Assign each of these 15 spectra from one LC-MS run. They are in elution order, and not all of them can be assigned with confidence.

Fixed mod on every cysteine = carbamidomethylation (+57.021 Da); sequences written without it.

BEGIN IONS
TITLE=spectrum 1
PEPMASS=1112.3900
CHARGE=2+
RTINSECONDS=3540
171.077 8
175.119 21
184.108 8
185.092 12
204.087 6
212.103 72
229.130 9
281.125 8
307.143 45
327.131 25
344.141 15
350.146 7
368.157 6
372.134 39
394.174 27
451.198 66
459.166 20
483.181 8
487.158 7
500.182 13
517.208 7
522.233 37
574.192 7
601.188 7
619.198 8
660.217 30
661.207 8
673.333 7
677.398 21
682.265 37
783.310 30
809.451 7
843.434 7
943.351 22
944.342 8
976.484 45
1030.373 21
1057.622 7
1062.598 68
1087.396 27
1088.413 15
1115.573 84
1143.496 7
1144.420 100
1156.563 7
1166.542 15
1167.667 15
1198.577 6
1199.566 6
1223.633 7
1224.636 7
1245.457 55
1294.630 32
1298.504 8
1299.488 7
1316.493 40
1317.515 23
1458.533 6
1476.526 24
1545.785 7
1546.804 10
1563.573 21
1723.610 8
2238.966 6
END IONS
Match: [Carbamyl]-MDPNCSCATGGSCTCAGSCK (confidence 0.99)
Fragment assignments: 184.108 [internal-PN-CO], 212.103 [internal-PN], 307.143 [y2], 327.131 [internal-DPN], 372.134 [internal-PNC], 394.174 [y3], 451.198 [y4], 459.166 [internal-PNCS], 487.158 [internal-DPNC], 522.233 [y5], 619.198 [internal-PNCSC], 661.207 [b5], 682.265 [y6], 783.310 [y7], 943.351 [y8], 1030.373 [y9], 1087.396 [y10], 1144.420 [y11], 1245.457 [y12], 1298.504 [y13-H2O], 1299.488 [y13-NH3], 1316.493 [y13], 1458.533 [y14-H2O], 1476.526 [y14], 1563.573 [y15], 1723.610 [y16]

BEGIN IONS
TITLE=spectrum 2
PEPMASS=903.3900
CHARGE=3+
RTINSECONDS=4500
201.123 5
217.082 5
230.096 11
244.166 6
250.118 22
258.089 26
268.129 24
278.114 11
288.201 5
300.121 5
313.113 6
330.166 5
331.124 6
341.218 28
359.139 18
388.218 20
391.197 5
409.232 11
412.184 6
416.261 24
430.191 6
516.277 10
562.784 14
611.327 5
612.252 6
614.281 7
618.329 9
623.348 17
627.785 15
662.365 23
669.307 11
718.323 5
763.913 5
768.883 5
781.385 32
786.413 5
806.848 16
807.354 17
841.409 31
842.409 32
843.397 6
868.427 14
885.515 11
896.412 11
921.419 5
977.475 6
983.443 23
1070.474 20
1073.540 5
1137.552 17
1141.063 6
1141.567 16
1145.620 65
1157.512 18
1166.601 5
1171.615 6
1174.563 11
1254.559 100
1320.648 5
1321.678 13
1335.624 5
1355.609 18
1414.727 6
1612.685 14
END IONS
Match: SSSSVTTSETQPCTPSSSDYSDLQR with an M+1 precursor (confidence 0.45); or SSSSVTTSETQ[Deamidated]PCTPSSSDYSDLQR (confidence 0.45)
Fragment assignments (best match): 331.124 [b4-H2O], 359.139 [internal-PCT], 391.197 [y6++], 416.261 [y3], 430.191 [b5-H2O], 618.329 [y5], 627.785 [y11++], 669.307 [y12-H2O++], 781.385 [y6], 806.848 [y14++], 807.354 [y14++ 13C], 896.412 [y7], 983.443 [y8], 1070.474 [y9], 1157.512 [y10], 1254.559 [y11], 1355.609 [y12], 1612.685 [y14]

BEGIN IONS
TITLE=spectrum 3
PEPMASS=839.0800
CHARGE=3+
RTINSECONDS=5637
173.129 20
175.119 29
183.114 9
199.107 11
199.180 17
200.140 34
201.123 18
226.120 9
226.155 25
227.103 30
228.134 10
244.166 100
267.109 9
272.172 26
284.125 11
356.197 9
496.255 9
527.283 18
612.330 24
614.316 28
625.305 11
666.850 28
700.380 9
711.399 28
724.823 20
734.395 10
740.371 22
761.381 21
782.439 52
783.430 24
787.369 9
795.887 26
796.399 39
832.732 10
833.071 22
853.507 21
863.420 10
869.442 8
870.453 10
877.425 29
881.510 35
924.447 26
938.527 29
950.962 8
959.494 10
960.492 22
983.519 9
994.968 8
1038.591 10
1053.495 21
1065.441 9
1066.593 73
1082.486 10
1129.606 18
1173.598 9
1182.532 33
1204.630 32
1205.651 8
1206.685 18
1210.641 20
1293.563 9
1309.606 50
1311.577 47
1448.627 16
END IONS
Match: RQPVMVAVGQHEEEYFSGPEPK with an M+1 precursor (confidence 0.90)
Fragment assignments: 199.107 [internal-PE-CO], 226.120 [internal-QP], 226.155 [y2-H2O], 227.103 [internal-PE], 228.134 [internal-AVG], 244.166 [y2], 267.109 [internal-HE], 284.125 [internal-GPE], 356.197 [b6++], 527.283 [y5], 612.330 [b5], 614.316 [y6], 666.850 [b12++], 711.399 [b6], 724.823 [y12++], 761.381 [y7], 782.439 [b7], 787.369 [b14-NH3++], 795.887 [b14++], 832.732 [p-H2O+++], 833.071 [p-NH3+++], 853.507 [a8], 877.425 [b15++], 881.510 [b8], 924.447 [y8], 938.527 [b9], 950.962 [b16++], 1038.591 [a10], 1053.495 [y9], 1066.593 [b10], 1182.532 [y10], 1293.563 [y11-H2O], 1311.577 [y11], 1448.627 [y12]

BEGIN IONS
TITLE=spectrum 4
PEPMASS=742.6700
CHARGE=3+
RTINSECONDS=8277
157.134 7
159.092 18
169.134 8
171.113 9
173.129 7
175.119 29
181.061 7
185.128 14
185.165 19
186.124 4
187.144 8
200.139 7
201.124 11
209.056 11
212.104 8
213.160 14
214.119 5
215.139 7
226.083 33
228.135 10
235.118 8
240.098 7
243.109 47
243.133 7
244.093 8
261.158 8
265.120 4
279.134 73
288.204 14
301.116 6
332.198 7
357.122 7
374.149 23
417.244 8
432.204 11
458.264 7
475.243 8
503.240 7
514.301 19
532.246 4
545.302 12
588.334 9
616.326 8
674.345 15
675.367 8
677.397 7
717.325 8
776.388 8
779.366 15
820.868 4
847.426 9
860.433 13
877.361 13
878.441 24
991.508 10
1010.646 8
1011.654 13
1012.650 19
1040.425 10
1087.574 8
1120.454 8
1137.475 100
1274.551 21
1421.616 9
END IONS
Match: NQMVIAFFHPYCNAGGGGER with an M+1 precursor (confidence 0.90)
Fragment assignments: 175.119 [y1], 226.083 [b2-NH3], 243.109 [b2], 244.093 [internal-GGE], 301.116 [internal-GGGE], 332.198 [internal-IAF], 357.122 [b3-NH3], 374.149 [b3], 432.204 [internal-FFH], 503.240 [internal-AFFH], 532.246 [y6], 717.325 [y8], 877.361 [y9], 1040.425 [y10], 1120.454 [y11-NH3], 1137.475 [y11], 1274.551 [y12], 1421.616 [y13]

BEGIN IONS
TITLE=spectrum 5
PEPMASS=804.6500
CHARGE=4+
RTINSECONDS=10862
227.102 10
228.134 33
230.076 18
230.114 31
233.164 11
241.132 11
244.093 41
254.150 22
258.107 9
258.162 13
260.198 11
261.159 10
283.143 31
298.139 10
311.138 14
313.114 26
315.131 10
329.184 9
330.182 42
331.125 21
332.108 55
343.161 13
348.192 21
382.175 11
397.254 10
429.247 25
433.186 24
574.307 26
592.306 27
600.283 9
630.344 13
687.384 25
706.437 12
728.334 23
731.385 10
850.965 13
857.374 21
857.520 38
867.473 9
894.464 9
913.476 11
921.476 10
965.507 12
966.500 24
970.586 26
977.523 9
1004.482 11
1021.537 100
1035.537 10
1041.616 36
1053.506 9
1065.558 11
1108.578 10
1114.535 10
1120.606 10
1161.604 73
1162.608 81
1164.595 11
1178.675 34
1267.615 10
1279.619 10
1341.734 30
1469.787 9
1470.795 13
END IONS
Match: WVNEAQEAASSDNIMVQYHALGLLYHVR with an M+1 precursor (confidence 0.90)
Fragment assignments: 230.114 [internal-AAS], 258.162 [a2], 315.131 [internal-NEA], 343.161 [internal-VNE], 429.247 [y7++], 574.307 [y4], 600.283 [b5], 687.384 [y5], 728.334 [b6], 857.374 [b7], 970.586 [y8], 1021.537 [y17++], 1041.616 [y9], 1108.578 [y19++], 1178.675 [y10], 1341.734 [y11], 1469.787 [y12], 1470.795 [y12 13C]

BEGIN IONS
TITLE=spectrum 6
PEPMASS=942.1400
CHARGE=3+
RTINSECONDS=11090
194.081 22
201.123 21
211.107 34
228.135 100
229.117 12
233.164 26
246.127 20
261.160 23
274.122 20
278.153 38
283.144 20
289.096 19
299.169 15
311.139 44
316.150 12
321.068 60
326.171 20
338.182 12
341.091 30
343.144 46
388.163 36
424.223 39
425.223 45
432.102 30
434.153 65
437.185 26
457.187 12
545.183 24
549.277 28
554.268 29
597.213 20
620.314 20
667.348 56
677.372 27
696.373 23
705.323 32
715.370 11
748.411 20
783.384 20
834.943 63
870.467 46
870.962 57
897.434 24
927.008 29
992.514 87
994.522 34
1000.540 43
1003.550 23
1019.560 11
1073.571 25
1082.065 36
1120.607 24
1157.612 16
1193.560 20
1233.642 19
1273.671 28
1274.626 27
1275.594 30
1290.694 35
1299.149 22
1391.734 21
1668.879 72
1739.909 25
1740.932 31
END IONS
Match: VQCCLYFIAPSGHGLKPLDIEFMK with an M+1 precursor (confidence 0.90)
Fragment assignments: 201.123 [internal-LD-CO], 211.107 [b2-NH3], 228.135 [b2], 229.117 [internal-LD], 233.164 [internal-FI-CO], 246.127 [internal-CL-CO], 261.160 [internal-FI], 274.122 [internal-CL], 278.153 [y2], 283.144 [internal-YF-CO], 289.096 [internal-QC], 311.139 [internal-YF], 321.068 [internal-CC], 326.171 [internal-PLD], 388.163 [b3], 424.223 [internal-LYF], 425.223 [y3], 434.153 [internal-CCL], 437.185 [internal-CLY], 549.277 [internal-PSGHGL], 554.268 [y4], 597.213 [internal-CCLY], 667.348 [y5], 715.370 [internal-PLDIEF], 834.943 [y15++], 870.467 [y16++], 870.962 [y16++ 13C], 927.008 [y17++], 992.514 [y8], 1000.540 [y18++], 1073.571 [y19-NH3++], 1082.065 [y19++], 1120.607 [y9], 1273.671 [y11-NH3], 1290.694 [y11], 1668.879 [y15], 1739.909 [y16]

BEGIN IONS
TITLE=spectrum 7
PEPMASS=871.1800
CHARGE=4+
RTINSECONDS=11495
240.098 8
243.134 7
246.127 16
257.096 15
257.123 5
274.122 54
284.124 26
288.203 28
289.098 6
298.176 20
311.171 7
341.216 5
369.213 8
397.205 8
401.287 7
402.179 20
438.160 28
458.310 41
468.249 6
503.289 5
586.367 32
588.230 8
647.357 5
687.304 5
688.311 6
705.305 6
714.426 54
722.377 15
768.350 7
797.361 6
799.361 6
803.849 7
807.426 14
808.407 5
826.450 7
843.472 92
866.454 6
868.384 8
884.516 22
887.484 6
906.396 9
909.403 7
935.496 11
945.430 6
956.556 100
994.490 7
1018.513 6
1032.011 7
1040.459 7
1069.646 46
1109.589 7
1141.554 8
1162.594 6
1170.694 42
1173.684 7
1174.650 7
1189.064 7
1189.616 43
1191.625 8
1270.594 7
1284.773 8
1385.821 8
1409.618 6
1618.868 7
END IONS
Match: LCQPEGIHICDGTEAEN[Deamidated]TATLTLLEQQGLIR (confidence 0.55); or LCQPEGIHICDGTEAENTATLTLLEQQGLIR with an M+1 precursor (confidence 0.25); or LCQ[Deamidated]PEGIHICDGTEAENTATLTLLEQQGLIR (confidence 0.10)
Fragment assignments (best match): 243.134 [internal-LE], 246.127 [a2], 257.123 [internal-QQ], 274.122 [b2], 284.124 [internal-PEG], 288.203 [y2], 289.098 [internal-CQ], 401.287 [y3], 402.179 [b3], 458.310 [y4], 586.367 [y5], 647.357 [internal-PEGIHI], 714.426 [y6], 826.450 [y7-NH3], 843.472 [y7], 956.556 [y8], 1069.646 [y9], 1170.694 [y10]

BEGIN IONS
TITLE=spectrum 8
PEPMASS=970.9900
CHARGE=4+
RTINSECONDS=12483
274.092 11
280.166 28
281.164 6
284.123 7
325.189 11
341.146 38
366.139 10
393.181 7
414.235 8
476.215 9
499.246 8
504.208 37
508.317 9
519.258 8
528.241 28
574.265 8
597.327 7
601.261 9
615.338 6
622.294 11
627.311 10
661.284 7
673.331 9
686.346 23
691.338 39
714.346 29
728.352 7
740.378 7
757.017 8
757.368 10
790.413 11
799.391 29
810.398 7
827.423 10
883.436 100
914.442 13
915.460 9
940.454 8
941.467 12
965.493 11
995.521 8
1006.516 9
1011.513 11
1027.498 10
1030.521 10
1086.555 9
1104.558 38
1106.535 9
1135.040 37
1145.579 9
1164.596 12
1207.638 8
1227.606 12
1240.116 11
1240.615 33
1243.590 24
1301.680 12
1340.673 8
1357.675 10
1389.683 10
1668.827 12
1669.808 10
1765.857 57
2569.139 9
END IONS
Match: TASGGAFVVSQVPSLPLPDQYPPSQITDLDATVHEDK with an M+1 precursor (confidence 0.90)
Fragment assignments: 325.189 [internal-QVP], 341.146 [internal-PDQ], 414.235 [internal-VVSQ], 504.208 [internal-PDQY], 528.241 [y4], 574.265 [b7-H2O], 601.261 [internal-PDQYP], 622.294 [y11++], 627.311 [y5], 673.331 [b8-H2O], 691.338 [b8], 714.346 [internal-PLPDQY], 728.352 [y6], 757.017 [y20+++], 790.413 [b9], 799.391 [y7], 883.436 [y16++], 1027.498 [y9], 1086.555 [b12-H2O], 1104.558 [b12], 1135.040 [y20++], 1240.116 [y22++], 1240.615 [y22++ 13C], 1243.590 [y11], 1668.827 [y15], 1765.857 [y16]

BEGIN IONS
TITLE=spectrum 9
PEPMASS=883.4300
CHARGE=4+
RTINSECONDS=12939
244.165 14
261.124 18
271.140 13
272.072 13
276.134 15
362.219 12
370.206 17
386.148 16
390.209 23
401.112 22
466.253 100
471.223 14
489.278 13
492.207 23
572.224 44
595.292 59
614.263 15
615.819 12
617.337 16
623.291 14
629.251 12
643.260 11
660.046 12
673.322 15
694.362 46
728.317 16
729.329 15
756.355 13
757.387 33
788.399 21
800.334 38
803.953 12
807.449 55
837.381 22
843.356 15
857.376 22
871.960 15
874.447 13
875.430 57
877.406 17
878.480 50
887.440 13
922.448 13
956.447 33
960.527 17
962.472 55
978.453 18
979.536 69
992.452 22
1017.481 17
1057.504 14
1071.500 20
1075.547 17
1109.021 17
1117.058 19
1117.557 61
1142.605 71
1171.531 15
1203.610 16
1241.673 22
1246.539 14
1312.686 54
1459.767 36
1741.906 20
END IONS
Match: LDPQCWGVNVQPYSGSPANFAVYTALVEPHGR with an M+1 precursor (confidence 0.50); or LDPQCWGVNVQPYSGSPAN[Deamidated]FAVYTALVEPHGR (confidence 0.20); or LDPQCWGVN[Deamidated]VQPYSGSPANFAVYTALVEPHGR (confidence 0.10); or LDPQCWGVNVQ[Deamidated]PYSGSPANFAVYTALVEPHGR (confidence 0.10)
Fragment assignments (best match): 261.124 [internal-PY], 271.140 [internal-GVN], 370.206 [internal-GVNV], 386.148 [internal-PQC], 466.253 [y4], 492.207 [internal-PYSGS], 595.292 [y5], 614.263 [b5], 629.251 [internal-PQCWG], 694.362 [y6], 728.317 [internal-PQCWGV], 800.334 [b6], 807.449 [y7], 857.376 [b7], 878.480 [y8], 956.447 [b8], 979.536 [y9], 1117.058 [y21++], 1117.557 [y21++ 13C], 1142.605 [y10], 1241.673 [y11], 1312.686 [y12], 1459.767 [y13], 1741.906 [y16]

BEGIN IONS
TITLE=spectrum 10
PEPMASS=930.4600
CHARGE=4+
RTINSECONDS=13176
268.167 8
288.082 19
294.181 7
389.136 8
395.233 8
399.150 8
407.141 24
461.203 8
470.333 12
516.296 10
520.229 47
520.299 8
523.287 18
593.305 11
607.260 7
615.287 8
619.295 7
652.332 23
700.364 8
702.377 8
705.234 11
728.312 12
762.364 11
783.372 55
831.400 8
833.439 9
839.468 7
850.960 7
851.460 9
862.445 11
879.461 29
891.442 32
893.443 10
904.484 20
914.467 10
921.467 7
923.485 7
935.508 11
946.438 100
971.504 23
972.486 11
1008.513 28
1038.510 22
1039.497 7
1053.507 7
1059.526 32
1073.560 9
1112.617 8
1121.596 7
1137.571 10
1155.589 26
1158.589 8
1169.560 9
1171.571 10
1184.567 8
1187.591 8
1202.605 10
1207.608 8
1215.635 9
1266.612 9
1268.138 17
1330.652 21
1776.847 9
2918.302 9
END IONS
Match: YLKPSGNMFPTIGDVHLAPFTDEQLYMEQFTK with an M+1 precursor (confidence 0.90)
Fragment assignments: 395.233 [y3], 461.203 [internal-PFTD], 523.287 [y4], 652.332 [y5], 783.372 [y6], 891.442 [b8], 946.438 [y7], 971.504 [b18++], 1038.510 [b9], 1059.526 [y8], 1169.560 [y9-H2O], 1187.591 [y9], 1776.847 [y14]

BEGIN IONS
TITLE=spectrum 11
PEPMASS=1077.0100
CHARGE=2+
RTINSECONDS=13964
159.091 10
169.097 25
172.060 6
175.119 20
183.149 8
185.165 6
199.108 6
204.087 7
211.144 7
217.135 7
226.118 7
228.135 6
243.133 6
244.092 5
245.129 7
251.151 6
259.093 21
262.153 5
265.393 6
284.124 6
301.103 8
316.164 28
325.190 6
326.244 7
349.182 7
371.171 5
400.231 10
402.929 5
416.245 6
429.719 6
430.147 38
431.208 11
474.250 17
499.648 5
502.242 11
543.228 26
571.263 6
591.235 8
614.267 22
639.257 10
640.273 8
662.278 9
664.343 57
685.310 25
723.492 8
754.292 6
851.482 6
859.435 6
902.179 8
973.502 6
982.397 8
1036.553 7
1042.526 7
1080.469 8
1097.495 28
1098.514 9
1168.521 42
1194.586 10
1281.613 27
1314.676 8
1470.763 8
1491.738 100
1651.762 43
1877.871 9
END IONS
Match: APFWCPILACCIPAFSSR (confidence 0.99)
Fragment assignments: 159.091 [imm(W)], 169.097 [b2], 175.119 [y1], 183.149 [internal-PI-CO], 211.144 [internal-PI], 217.135 [internal-PF-CO], 245.129 [internal-PF], 262.153 [y2], 316.164 [b3], 349.182 [y3], 431.208 [internal-PFW], 474.250 [a4], 502.242 [b4], 591.235 [internal-PFWC], 662.278 [b5], 664.343 [y6], 1080.469 [y9-NH3], 1097.495 [y9], 1168.521 [y10], 1281.613 [y11], 1491.738 [y13], 1651.762 [y14]

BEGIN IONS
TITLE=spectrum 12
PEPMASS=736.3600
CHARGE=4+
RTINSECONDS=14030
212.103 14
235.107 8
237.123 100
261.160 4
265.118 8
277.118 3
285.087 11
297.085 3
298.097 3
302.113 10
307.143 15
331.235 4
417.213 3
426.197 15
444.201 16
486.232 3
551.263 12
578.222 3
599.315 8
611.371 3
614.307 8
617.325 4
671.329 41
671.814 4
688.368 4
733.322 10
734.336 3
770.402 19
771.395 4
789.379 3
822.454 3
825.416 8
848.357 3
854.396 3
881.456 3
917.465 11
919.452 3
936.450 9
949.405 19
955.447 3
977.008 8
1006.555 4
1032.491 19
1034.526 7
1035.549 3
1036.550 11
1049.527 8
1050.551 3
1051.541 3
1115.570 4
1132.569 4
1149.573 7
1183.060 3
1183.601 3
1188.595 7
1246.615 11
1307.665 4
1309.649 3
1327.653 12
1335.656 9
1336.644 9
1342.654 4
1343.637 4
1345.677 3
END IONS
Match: TYWDFEFPRPFLPNVDFVGGLHCK with an M+1 precursor (confidence 0.90)
Fragment assignments: 212.103 [internal-PN], 237.123 [a2], 261.160 [internal-FL], 265.118 [b2], 277.118 [internal-FE], 298.097 [internal-HC], 302.113 [internal-WD], 307.143 [y2], 426.197 [internal-PNVD], 444.201 [y3], 578.222 [internal-WDFE], 614.307 [y5], 671.329 [y6], 770.402 [y7], 917.465 [y8], 977.008 [y17++], 1032.491 [y9], 1050.551 [y18++], 1188.595 [y20++], 1342.654 [y12]

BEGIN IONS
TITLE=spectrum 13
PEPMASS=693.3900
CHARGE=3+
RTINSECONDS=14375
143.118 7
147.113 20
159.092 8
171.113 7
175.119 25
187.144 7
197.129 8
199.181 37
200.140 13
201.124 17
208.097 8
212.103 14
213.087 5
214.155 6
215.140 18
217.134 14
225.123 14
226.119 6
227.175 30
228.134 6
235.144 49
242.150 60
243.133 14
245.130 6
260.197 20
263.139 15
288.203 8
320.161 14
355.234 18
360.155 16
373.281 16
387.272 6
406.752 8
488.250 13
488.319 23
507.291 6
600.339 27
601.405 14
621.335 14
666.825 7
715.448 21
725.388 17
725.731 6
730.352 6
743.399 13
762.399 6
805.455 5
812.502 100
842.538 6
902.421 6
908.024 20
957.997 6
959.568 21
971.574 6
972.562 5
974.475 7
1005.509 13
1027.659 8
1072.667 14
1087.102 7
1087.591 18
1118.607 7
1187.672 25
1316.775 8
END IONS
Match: VYGLESLKDLFPNLTVIR with an M+1 precursor (confidence 0.90)
Fragment assignments: 143.118 [internal-GL-CO], 171.113 [internal-GL], 175.119 [y1], 187.144 [internal-LT-CO], 197.129 [internal-LT-H2O], 200.140 [internal-NL-CO], 201.124 [internal-SL], 212.103 [internal-PN], 215.140 [internal-LT], 225.123 [internal-LE-H2O], 228.134 [internal-NL], 235.144 [a2], 243.133 [internal-LE], 245.130 [b2-H2O], 263.139 [b2], 288.203 [y2], 320.161 [b3], 387.272 [y3], 406.752 [y7++], 488.319 [y4], 601.405 [y5], 715.448 [y6], 762.399 [b7], 812.502 [y7], 908.024 [y16++], 959.568 [y8], 1072.667 [y9], 1118.607 [b10], 1187.672 [y10]

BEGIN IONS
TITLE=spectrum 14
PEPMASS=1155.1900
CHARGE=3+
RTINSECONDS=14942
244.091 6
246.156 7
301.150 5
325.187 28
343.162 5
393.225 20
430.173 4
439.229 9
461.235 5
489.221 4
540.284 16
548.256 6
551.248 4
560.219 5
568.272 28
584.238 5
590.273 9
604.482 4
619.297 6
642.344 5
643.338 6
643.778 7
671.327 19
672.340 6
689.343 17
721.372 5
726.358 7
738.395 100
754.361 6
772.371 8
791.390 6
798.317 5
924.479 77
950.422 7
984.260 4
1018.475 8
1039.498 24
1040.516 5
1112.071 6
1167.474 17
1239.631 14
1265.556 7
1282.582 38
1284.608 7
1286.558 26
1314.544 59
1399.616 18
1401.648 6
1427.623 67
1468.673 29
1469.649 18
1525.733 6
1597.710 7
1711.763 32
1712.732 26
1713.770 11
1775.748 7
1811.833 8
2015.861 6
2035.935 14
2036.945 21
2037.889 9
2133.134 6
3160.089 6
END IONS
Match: FGFHTVTCCGFIPQVNEWQDDWPTFFAR with an M+1 precursor (confidence 0.90)
Fragment assignments: 244.091 [internal-NE], 246.156 [y2], 325.187 [internal-PQV], 343.162 [internal-VNE], 393.225 [y3], 430.173 [internal-NEW], 439.229 [internal-HTVT], 489.221 [b4], 568.272 [internal-PQVNE], 584.238 [b10++], 590.273 [b5], 671.327 [b6-H2O], 689.343 [b6], 721.372 [y6-NH3], 738.395 [y6], 772.371 [b7-H2O], 924.479 [y7], 950.422 [b8], 1018.475 [y16++], 1039.498 [y8], 1167.474 [b10], 1265.556 [y10-NH3], 1282.582 [y10], 1314.544 [b11], 1427.623 [b12], 1468.673 [y11], 1597.710 [y12], 1711.763 [y13], 2035.935 [y16], 2036.945 [y16 13C]

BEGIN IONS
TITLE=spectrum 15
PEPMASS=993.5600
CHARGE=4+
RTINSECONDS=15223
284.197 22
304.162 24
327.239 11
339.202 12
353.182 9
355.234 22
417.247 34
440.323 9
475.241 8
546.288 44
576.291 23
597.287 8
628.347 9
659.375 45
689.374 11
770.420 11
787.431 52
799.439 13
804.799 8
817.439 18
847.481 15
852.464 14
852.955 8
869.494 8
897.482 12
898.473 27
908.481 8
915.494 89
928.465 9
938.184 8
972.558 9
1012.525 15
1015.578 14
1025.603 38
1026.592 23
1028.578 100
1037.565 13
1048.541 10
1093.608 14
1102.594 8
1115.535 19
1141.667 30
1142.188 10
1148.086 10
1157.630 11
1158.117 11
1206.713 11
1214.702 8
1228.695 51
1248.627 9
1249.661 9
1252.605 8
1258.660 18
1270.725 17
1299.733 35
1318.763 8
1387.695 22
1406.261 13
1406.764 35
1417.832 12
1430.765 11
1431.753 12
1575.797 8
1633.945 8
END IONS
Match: LLGALCLQRPPVVSKPLTPLQEEMASLLQQIEIER with an M+1 precursor (confidence 0.90)
Fragment assignments: 284.197 [b3], 304.162 [y2], 327.239 [a4], 339.202 [internal-PLQ], 355.234 [b4], 417.247 [y3], 546.288 [y4], 597.287 [internal-PLQEE], 628.347 [b6], 659.375 [y5], 787.431 [y6], 847.481 [b23+++], 852.464 [b8-NH3], 869.494 [b8], 897.482 [y7-H2O], 898.473 [y7-NH3], 915.494 [y7], 1025.603 [b9], 1028.578 [y8], 1141.667 [y9], 1228.695 [y10], 1270.725 [b23++], 1299.733 [y11], 1318.763 [b12], 1406.261 [b26-H2O++], 1406.764 [b26-NH3++], 1417.832 [b13], 1430.765 [y12]

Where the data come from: The sample derives from Homo sapiens. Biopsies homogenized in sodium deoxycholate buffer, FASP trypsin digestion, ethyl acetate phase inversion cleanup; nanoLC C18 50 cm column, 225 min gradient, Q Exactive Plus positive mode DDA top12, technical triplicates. Recorded for this sample: material: colon mucosa biopsy (sigmoid); clinical group: ulcerative colitis (non-inflamed tissue); method: nanoLC C18, Q Exactive Plus, positive DDA, label-free. Protein digestion was performed with trypsin. The data were collected using HCD fragmentation.